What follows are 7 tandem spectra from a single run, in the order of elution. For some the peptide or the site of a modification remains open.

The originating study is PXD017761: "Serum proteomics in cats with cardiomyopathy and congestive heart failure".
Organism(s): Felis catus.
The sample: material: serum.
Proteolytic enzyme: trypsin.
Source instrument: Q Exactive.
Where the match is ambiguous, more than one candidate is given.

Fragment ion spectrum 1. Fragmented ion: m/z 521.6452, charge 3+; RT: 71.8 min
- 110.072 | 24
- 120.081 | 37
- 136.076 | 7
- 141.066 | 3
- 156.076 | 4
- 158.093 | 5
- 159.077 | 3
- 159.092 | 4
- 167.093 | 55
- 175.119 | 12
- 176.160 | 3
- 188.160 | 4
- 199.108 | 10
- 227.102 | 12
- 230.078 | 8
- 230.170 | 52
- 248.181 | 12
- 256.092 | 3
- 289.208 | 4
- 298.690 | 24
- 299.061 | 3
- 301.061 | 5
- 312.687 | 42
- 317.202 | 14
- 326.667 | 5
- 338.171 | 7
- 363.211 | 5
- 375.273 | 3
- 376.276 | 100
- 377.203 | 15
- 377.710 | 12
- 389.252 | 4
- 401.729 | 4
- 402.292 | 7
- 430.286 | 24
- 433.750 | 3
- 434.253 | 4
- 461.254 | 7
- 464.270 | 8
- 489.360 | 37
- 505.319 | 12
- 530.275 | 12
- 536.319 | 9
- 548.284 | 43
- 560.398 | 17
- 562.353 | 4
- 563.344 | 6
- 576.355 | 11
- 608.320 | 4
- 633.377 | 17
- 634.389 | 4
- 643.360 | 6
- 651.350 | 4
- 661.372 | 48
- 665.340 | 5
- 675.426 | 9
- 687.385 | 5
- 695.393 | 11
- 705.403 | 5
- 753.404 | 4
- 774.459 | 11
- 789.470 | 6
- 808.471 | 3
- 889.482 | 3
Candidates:
* [+229.1629]-SSGSLLNN[+0.9840]AIK[+229.1629] (0.75)
* [+229.1629]-SSGSLLN[+0.9840]NAIK[+229.1629] (0.20)
The doubt is over which residue is modified.
Protein match: Alpha-2-macroglobulin (A2M, A0ABI7YCN6)
Protein's organism: Felis catus
Peak labels (first sequence):
- 110.072 | 24 "?"
- 120.081 | 37 "?"
- 136.076 | 7 "?"
- 141.066 | 3 "?"
- 156.076 | 4 "?"
- 158.093 | 5 "?"
- 159.077 | 3 "?"
- 159.092 | 4 "?"
- 167.093 | 55 "?"
- 175.119 | 12 "?"
- 176.160 | 3 "?"
- 188.160 | 4 "?"
- 199.108 | 10 "?"
- 227.102 | 12 "?"
- 230.078 | 8 "?"
- 230.170 | 52 "whole tag"
- 248.181 | 12 "?"
- 256.092 | 3 "?"
- 289.208 | 4 "a1"
- 298.690 | 24 "?"
- 299.061 | 3 "?"
- 301.061 | 5 "?"
- 312.687 | 42 "?"
- 317.202 | 14 "b1"
- 326.667 | 5 "?"
- 338.171 | 7 "?"
- 363.211 | 5 "?"
- 375.273 | 3 "?"
- 376.276 | 100 "y1"
- 377.203 | 15 "?"
- 377.710 | 12 "?"
- 389.252 | 4 "?"
- 401.729 | 4 "?"
- 402.292 | 7 "?"
- 430.286 | 24 "?"
- 433.750 | 3 "?"
- 434.253 | 4 "?"
- 461.254 | 7 "b3"
- 464.270 | 8 "?"
- 489.360 | 37 "y2"
- 505.319 | 12 "?"
- 530.275 | 12 "b4-H2O"
- 536.319 | 9 "?"
- 548.284 | 43 "b4"
- 560.398 | 17 "y3"
- 562.353 | 4 "?"
- 563.344 | 6 "?"
- 576.355 | 11 "?"
- 608.320 | 4 "?"
- 633.377 | 17 "a5"
- 634.389 | 4 "?"
- 643.360 | 6 "b5-H2O"
- 651.350 | 4 "?"
- 661.372 | 48 "b5"
- 665.340 | 5 "?"
- 675.426 | 9 "y4"
- 687.385 | 5 "?"
- 695.393 | 11 "?"
- 705.403 | 5 "?"
- 753.404 | 4 "?"
- 774.459 | 11 "b6"
- 789.470 | 6 "y5"
- 808.471 | 3 "?"
- 889.482 | 3 "?"

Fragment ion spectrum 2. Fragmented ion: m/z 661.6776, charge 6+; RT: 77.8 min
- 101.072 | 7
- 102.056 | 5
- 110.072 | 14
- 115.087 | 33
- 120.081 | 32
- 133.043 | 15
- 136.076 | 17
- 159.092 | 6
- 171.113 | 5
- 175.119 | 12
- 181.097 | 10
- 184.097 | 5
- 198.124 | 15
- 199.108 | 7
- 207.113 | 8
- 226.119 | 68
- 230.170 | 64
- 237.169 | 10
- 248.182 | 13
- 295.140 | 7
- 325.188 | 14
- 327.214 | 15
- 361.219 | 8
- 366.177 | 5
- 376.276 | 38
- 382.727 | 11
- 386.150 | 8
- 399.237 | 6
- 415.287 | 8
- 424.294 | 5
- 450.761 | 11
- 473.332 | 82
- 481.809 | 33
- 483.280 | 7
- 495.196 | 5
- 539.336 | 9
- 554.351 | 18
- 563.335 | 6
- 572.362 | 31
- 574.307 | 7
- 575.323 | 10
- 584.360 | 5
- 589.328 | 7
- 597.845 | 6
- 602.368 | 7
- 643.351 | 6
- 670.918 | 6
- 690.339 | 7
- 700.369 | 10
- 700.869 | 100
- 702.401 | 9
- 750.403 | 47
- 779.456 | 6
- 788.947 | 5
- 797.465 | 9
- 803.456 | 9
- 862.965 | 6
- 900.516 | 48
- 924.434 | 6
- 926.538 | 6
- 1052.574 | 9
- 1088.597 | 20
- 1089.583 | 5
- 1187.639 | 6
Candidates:
* [+229.1629]-K[+229.1629]LFDYC[+57.0215]DVPQC[+57.0215]ASASFDC[+57.0215]GK[+229.1629]PQVEPK[+229.1629] with an M+2 precursor (0.85)
* another sequence or form (0.15)
Mods: a TMT 6/10/11-plex tag on the N-terminus, a TMT 6/10/11-plex tag on K1, carbamidomethylation on C6, carbamidomethylation on C11, carbamidomethylation on C18, a TMT 6/10/11-plex tag on K20 and a TMT 6/10/11-plex tag on K26
Chemical formula: C164[13C]16H280N38[15N]4O51S3
Protein match: Plasminogen (PLG, A0ABI7ZLQ3)
Protein's organism: Felis catus
Peak labels:
- 101.072 | 7 "imm(Q)"
- 102.056 | 5 "imm(E)"
- 110.072 | 14 "?"
- 115.087 | 33 "?"
- 120.081 | 32 "imm(F)"
- 133.043 | 15 "imm(C(cam))"
- 136.076 | 17 "imm(Y)"
- 159.092 | 6 "?"
- 171.113 | 5 "?"
- 175.119 | 12 "?"
- 181.097 | 10 "?"
- 184.097 | 5 "?"
- 198.124 | 15 "int PQ-CO"
- 199.108 | 7 "?"
- 207.113 | 8 "?"
- 226.119 | 68 "int PQ"
- 230.170 | 64 "whole tag"
- 237.169 | 10 "y2(2+)"
- 248.182 | 13 "?"
- 295.140 | 7 "?"
- 325.188 | 14 "int VPQ"
- 327.214 | 15 "?"
- 361.219 | 8 "?"
- 366.177 | 5 "?"
- 376.276 | 38 "y1"
- 382.727 | 11 "?"
- 386.150 | 8 "int PQC[+57.0215]"
- 399.237 | 6 "?"
- 415.287 | 8 "b3-H2O(2+)"
- 424.294 | 5 "b3(2+)"
- 450.761 | 11 "?"
- 473.332 | 82 "y2"
- 481.809 | 33 "b4(2+)"
- 483.280 | 7 "?"
- 495.196 | 5 "?"
- 539.336 | 9 "?"
- 554.351 | 18 "?"
- 563.335 | 6 "b5(2+)"
- 572.362 | 31 "?"
- 574.307 | 7 "?"
- 575.323 | 10 "?"
- 584.360 | 5 "y3-H2O"
- 589.328 | 7 "?"
- 597.845 | 6 "?"
- 602.368 | 7 "y3"
- 643.351 | 6 "b6(2+)"
- 670.918 | 6 "y8(2+)"
- 690.339 | 7 "?"
- 700.369 | 10 "?"
- 700.869 | 100 "b7(2+)"
- 702.401 | 9 "?"
- 750.403 | 47 "b8(2+)"
- 779.456 | 6 "?"
- 788.947 | 5 "?"
- 797.465 | 9 "?"
- 803.456 | 9 "?"
- 862.965 | 6 "b10(2+)"
- 900.516 | 48 "?"
- 924.434 | 6 "?"
- 926.538 | 6 "y6"
- 1052.574 | 9 "?"
- 1088.597 | 20 "?"
- 1089.583 | 5 "?"
- 1187.639 | 6 "?"

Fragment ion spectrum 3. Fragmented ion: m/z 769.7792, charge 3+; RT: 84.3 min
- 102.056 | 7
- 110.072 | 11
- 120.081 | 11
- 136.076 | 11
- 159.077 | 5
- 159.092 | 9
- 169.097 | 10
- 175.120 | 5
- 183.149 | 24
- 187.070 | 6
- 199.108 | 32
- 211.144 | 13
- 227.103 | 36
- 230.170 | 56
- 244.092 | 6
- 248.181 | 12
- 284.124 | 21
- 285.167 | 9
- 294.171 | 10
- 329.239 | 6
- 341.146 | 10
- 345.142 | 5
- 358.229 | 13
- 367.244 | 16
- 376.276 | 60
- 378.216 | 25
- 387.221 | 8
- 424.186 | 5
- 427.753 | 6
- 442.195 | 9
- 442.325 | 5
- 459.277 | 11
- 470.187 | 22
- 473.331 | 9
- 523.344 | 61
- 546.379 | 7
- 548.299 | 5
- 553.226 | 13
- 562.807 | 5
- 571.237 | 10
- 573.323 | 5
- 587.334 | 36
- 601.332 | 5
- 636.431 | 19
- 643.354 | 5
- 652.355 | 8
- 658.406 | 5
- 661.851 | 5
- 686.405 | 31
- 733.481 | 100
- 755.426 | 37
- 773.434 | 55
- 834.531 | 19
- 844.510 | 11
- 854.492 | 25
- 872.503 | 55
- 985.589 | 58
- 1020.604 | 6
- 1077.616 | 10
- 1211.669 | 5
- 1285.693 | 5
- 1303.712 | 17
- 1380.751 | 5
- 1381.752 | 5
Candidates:
* [+229.1629]-QQTVDTSVDGVTIRSLK[+229.1629] with an M+2 precursor (0.65)
* another sequence or form (0.35)
Peak labels:
- 102.056 | 7 "?"
- 110.072 | 11 "?"
- 120.081 | 11 "?"
- 136.076 | 11 "?"
- 159.077 | 5 "?"
- 159.092 | 9 "?"
- 169.097 | 10 "?"
- 175.120 | 5 "?"
- 183.149 | 24 "?"
- 187.070 | 6 "?"
- 199.108 | 32 "?"
- 211.144 | 13 "?"
- 227.103 | 36 "?"
- 230.170 | 56 "whole tag"
- 244.092 | 6 "?"
- 248.181 | 12 "?"
- 284.124 | 21 "?"
- 285.167 | 9 "?"
- 294.171 | 10 "?"
- 329.239 | 6 "?"
- 341.146 | 10 "?"
- 345.142 | 5 "?"
- 358.229 | 13 "b1"
- 367.244 | 16 "?"
- 376.276 | 60 "y1"
- 378.216 | 25 "?"
- 387.221 | 8 "?"
- 424.186 | 5 "?"
- 427.753 | 6 "?"
- 442.195 | 9 "?"
- 442.325 | 5 "?"
- 459.277 | 11 "?"
- 470.187 | 22 "?"
- 473.331 | 9 "?"
- 523.344 | 61 "?"
- 546.379 | 7 "?"
- 548.299 | 5 "?"
- 553.226 | 13 "?"
- 562.807 | 5 "?"
- 571.237 | 10 "?"
- 573.323 | 5 "?"
- 587.334 | 36 "b3"
- 601.332 | 5 "?"
- 636.431 | 19 "?"
- 643.354 | 5 "?"
- 652.355 | 8 "?"
- 658.406 | 5 "a4"
- 661.851 | 5 "?"
- 686.405 | 31 "b4"
- 733.481 | 100 "?"
- 755.426 | 37 "?"
- 773.434 | 55 "?"
- 834.531 | 19 "?"
- 844.510 | 11 "?"
- 854.492 | 25 "?"
- 872.503 | 55 "?"
- 985.589 | 58 "?"
- 1020.604 | 6 "?"
- 1077.616 | 10 "?"
- 1211.669 | 5 "?"
- 1285.693 | 5 "?"
- 1303.712 | 17 "?"
- 1380.751 | 5 "?"
- 1381.752 | 5 "?"

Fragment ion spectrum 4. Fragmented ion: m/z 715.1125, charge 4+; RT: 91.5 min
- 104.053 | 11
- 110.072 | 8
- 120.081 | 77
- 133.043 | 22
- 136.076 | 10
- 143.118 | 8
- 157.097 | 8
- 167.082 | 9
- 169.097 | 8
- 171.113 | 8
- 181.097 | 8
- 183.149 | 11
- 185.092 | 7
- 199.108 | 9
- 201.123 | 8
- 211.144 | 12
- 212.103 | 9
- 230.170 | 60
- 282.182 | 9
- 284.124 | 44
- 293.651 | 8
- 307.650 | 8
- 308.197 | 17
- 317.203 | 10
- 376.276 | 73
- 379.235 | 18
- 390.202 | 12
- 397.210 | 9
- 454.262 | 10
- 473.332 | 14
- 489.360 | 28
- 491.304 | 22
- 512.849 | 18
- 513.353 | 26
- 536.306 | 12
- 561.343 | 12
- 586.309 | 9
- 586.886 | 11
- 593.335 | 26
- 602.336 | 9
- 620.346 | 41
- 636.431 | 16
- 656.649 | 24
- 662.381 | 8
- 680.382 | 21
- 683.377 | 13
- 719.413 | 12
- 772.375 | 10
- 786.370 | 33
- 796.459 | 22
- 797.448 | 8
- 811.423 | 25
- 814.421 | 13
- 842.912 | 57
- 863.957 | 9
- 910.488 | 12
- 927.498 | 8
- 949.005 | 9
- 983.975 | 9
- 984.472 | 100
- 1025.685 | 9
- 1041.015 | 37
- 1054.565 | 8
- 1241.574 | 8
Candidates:
* [+229.1629]-SYLSMVGSC[+57.0215]C[+57.0215]TSP[+15.9949]SPTVC[+57.0215]FLK[+229.1629] with an M+2 precursor (0.35)
* [+229.1629]-SYLSMVGSC[+57.0215]C[+57.0215]TSPSP[+15.9949]TVC[+57.0215]FLK[+229.1629] with an M+2 precursor (0.35)
* another sequence or form (0.30)
The doubt is over which residue is modified.
Peak labels (first sequence):
- 104.053 | 11 "imm(M)"
- 110.072 | 8 "?"
- 120.081 | 77 "imm(F)"
- 133.043 | 22 "imm(C(cam))"
- 136.076 | 10 "imm(Y)"
- 143.118 | 8 "?"
- 157.097 | 8 "?"
- 167.082 | 9 "?"
- 169.097 | 8 "?"
- 171.113 | 8 "?"
- 181.097 | 8 "?"
- 183.149 | 11 "?"
- 185.092 | 7 "?"
- 199.108 | 9 "?"
- 201.123 | 8 "?"
- 211.144 | 12 "?"
- 212.103 | 9 "?"
- 230.170 | 60 "whole tag"
- 282.182 | 9 "?"
- 284.124 | 44 "?"
- 293.651 | 8 "?"
- 307.650 | 8 "?"
- 308.197 | 17 "?"
- 317.203 | 10 "b1"
- 376.276 | 73 "y1"
- 379.235 | 18 "?"
- 390.202 | 12 "?"
- 397.210 | 9 "?"
- 454.262 | 10 "?"
- 473.332 | 14 "?"
- 489.360 | 28 "y2"
- 491.304 | 22 "?"
- 512.849 | 18 "?"
- 513.353 | 26 "?"
- 536.306 | 12 "?"
- 561.343 | 12 "?"
- 586.309 | 9 "?"
- 586.886 | 11 "?"
- 593.335 | 26 "?"
- 602.336 | 9 "?"
- 620.346 | 41 "?"
- 636.431 | 16 "y3"
- 656.649 | 24 "?"
- 662.381 | 8 "?"
- 680.382 | 21 "b4"
- 683.377 | 13 "?"
- 719.413 | 12 "?"
- 772.375 | 10 "?"
- 786.370 | 33 "?"
- 796.459 | 22 "y4"
- 797.448 | 8 "?"
- 811.423 | 25 "b5"
- 814.421 | 13 "?"
- 842.912 | 57 "?"
- 863.957 | 9 "?"
- 910.488 | 12 "b6"
- 927.498 | 8 "?"
- 949.005 | 9 "?"
- 983.975 | 9 "?"
- 984.472 | 100 "?"
- 1025.685 | 9 "?"
- 1041.015 | 37 "?"
- 1054.565 | 8 "?"
- 1241.574 | 8 "?"

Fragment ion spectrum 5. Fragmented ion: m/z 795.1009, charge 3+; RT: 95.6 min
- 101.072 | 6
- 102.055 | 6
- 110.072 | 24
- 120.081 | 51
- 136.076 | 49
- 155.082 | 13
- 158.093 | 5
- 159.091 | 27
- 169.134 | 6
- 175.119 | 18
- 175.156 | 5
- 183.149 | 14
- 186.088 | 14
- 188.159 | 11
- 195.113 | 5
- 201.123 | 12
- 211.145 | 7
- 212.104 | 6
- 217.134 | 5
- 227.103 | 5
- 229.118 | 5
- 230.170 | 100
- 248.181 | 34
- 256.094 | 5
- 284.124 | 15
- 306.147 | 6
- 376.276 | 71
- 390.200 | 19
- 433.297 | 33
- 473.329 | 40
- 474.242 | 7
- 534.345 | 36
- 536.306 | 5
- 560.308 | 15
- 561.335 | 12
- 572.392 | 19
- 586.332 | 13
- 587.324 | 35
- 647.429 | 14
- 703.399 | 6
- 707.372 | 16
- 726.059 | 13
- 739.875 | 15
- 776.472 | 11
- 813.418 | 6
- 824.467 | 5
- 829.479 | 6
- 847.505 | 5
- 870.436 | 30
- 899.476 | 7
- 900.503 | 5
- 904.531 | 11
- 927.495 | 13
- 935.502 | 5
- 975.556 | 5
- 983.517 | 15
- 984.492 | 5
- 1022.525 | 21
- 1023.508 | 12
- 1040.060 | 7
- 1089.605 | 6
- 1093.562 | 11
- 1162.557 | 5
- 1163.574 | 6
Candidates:
* [+229.1629]-C[+57.0215]LGFSLDASLNAGAELTGK[+229.1629] with an M+1 precursor (0.99)
Mods: a TMT 6/10/11-plex tag on the N-terminus, carbamidomethylation on C1 and a TMT 6/10/11-plex tag on K19
Chemical formula: C98[13C]8H174N24[15N]2O33S
Protein match: Complement component C9 (C9, A0ABI8A5A3)
Protein's organism: Felis catus
Peak labels:
- 101.072 | 6 "?"
- 102.055 | 6 "imm(E)"
- 110.072 | 24 "?"
- 120.081 | 51 "imm(F)"
- 136.076 | 49 "?"
- 155.082 | 13 "?"
- 158.093 | 5 "?"
- 159.091 | 27 "?"
- 169.134 | 6 "?"
- 175.119 | 18 "?"
- 175.156 | 5 "?"
- 183.149 | 14 "?"
- 186.088 | 14 "?"
- 188.159 | 11 "?"
- 195.113 | 5 "?"
- 201.123 | 12 "?"
- 211.145 | 7 "?"
- 212.104 | 6 "?"
- 217.134 | 5 "?"
- 227.103 | 5 "?"
- 229.118 | 5 "?"
- 230.170 | 100 "whole tag"
- 248.181 | 34 "?"
- 256.094 | 5 "?"
- 284.124 | 15 "?"
- 306.147 | 6 "?"
- 376.276 | 71 "y1"
- 390.200 | 19 "b1"
- 433.297 | 33 "y2"
- 473.329 | 40 "?"
- 474.242 | 7 "?"
- 534.345 | 36 "y3"
- 536.306 | 5 "y9-H2O(2+)"
- 560.308 | 15 "b3"
- 561.335 | 12 "?"
- 572.392 | 19 "?"
- 586.332 | 13 "?"
- 587.324 | 35 "?"
- 647.429 | 14 "y4"
- 703.399 | 6 "?"
- 707.372 | 16 "b4"
- 726.059 | 13 "?"
- 739.875 | 15 "?"
- 776.472 | 11 "y5"
- 813.418 | 6 "?"
- 824.467 | 5 "?"
- 829.479 | 6 "?"
- 847.505 | 5 "y6"
- 870.436 | 30 "?"
- 899.476 | 7 "?"
- 900.503 | 5 "?"
- 904.531 | 11 "y7"
- 927.495 | 13 "?"
- 935.502 | 5 "?"
- 975.556 | 5 "y8"
- 983.517 | 15 "?"
- 984.492 | 5 "?"
- 1022.525 | 21 "b7"
- 1023.508 | 12 "?"
- 1040.060 | 7 "?"
- 1089.605 | 6 "y9"
- 1093.562 | 11 "b8"
- 1162.557 | 5 "b9-H2O"
- 1163.574 | 6 "?"

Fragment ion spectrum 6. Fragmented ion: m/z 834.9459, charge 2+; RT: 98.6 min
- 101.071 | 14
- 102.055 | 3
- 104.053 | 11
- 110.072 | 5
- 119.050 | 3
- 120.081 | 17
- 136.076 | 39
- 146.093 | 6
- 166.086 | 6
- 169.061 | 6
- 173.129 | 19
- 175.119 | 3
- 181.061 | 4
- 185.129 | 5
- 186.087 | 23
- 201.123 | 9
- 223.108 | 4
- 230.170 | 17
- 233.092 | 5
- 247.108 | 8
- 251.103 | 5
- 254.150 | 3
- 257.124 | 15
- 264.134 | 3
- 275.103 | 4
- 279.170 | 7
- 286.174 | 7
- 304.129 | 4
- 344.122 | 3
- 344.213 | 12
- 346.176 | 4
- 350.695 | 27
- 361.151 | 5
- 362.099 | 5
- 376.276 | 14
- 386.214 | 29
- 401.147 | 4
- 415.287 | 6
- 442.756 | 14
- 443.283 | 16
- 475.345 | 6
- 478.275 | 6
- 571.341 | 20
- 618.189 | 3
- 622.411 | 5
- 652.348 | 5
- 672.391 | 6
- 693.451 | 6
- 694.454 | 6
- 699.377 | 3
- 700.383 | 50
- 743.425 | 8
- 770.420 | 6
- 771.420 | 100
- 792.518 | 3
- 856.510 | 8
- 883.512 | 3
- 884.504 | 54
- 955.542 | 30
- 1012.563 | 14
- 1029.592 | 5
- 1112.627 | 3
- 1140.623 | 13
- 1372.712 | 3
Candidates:
* [+229.1629]-NVQEAIAGQYSLF (0.99)
Mods: a TMT 6/10/11-plex tag on the N-terminus
Chemical formula: C73[13C]4H118N17[15N]O23
Precursor mass error: +3.0 ppm
Protein match: Inter-alpha-trypsin inhibitor heavy chain 4 (ITIH4, A0ABI7XZM6)
Protein's organism: Felis catus
Specificity: one end was not made by the enzyme
Peak labels:
- 101.071 | 14 "imm(Q)"
- 102.055 | 3 "imm(E)"
- 104.053 | 11 "?"
- 110.072 | 5 "?"
- 119.050 | 3 "?"
- 120.081 | 17 "imm(F)"
- 136.076 | 39 "imm(Y)"
- 146.093 | 6 "?"
- 166.086 | 6 "y1"
- 169.061 | 6 "?"
- 173.129 | 19 "int SL-CO"
- 175.119 | 3 "?"
- 181.061 | 4 "?"
- 185.129 | 5 "int AI"
- 186.087 | 23 "int GQ"
- 201.123 | 9 "int SL"
- 223.108 | 4 "int YS-CO"
- 230.170 | 17 "whole tag"
- 233.092 | 5 "int YS-H2O"
- 247.108 | 8 "?"
- 251.103 | 5 "int YS"
- 254.150 | 3 "?"
- 257.124 | 15 "int AGQ"
- 264.134 | 3 "?"
- 275.103 | 4 "?"
- 279.170 | 7 "y2"
- 286.174 | 7 "?"
- 304.129 | 4 "?"
- 344.122 | 3 "?"
- 344.213 | 12 "b1"
- 346.176 | 4 "?"
- 350.695 | 27 "?"
- 361.151 | 5 "?"
- 362.099 | 5 "?"
- 376.276 | 14 "?"
- 386.214 | 29 "?"
- 401.147 | 4 "?"
- 415.287 | 6 "a2"
- 442.756 | 14 "?"
- 443.283 | 16 "b2"
- 475.345 | 6 "?"
- 478.275 | 6 "?"
- 571.341 | 20 "b3"
- 618.189 | 3 "?"
- 622.411 | 5 "?"
- 652.348 | 5 "?"
- 672.391 | 6 "a4"
- 693.451 | 6 "?"
- 694.454 | 6 "?"
- 699.377 | 3 "?"
- 700.383 | 50 "b4"
- 743.425 | 8 "a5"
- 770.420 | 6 "?"
- 771.420 | 100 "b5"
- 792.518 | 3 "?"
- 856.510 | 8 "a6"
- 883.512 | 3 "?"
- 884.504 | 54 "b6"
- 955.542 | 30 "b7"
- 1012.563 | 14 "b8"
- 1029.592 | 5 "?"
- 1112.627 | 3 "a9"
- 1140.623 | 13 "b9"
- 1372.712 | 3 "b11-H2O"

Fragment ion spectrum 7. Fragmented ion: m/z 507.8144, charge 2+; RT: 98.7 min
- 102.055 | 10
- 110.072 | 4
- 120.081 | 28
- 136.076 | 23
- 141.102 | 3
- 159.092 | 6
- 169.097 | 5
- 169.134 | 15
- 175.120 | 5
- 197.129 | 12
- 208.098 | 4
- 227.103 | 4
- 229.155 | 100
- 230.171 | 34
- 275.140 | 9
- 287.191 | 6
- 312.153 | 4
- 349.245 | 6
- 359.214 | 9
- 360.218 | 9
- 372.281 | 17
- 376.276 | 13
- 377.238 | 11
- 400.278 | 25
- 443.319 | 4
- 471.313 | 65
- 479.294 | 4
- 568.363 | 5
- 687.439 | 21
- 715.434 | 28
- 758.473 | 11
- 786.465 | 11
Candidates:
* [+229.1629]-GLAPFAPI (0.99)
Mods: a TMT 6/10/11-plex tag on the N-terminus
Chemical formula: C47[13C]4H80N9[15N]O11
Precursor mass error: +2.9 ppm
Protein match: Angiotensinogen (AGT, A0ABI7XUA2)
Protein's organism: Felis catus
Specificity: one end was not made by the enzyme
Peak labels:
- 102.055 | 10 "?"
- 110.072 | 4 "?"
- 120.081 | 28 "imm(F)"
- 136.076 | 23 "?"
- 141.102 | 3 "int AP-CO"
- 159.092 | 6 "?"
- 169.097 | 5 "int AP"
- 169.134 | 15 "?"
- 175.120 | 5 "?"
- 197.129 | 12 "?"
- 208.098 | 4 "?"
- 227.103 | 4 "?"
- 229.155 | 100 "y2"
- 230.171 | 34 "whole tag"
- 275.140 | 9 "?"
- 287.191 | 6 "b1"
- 312.153 | 4 "?"
- 349.245 | 6 "?"
- 359.214 | 9 "?"
- 360.218 | 9 "?"
- 372.281 | 17 "a2"
- 376.276 | 13 "?"
- 377.238 | 11 "?"
- 400.278 | 25 "b2"
- 443.319 | 4 "a3"
- 471.313 | 65 "b3"
- 479.294 | 4 "?"
- 568.363 | 5 "b4"
- 687.439 | 21 "a5"
- 715.434 | 28 "b5"
- 758.473 | 11 "a6"
- 786.465 | 11 "b6"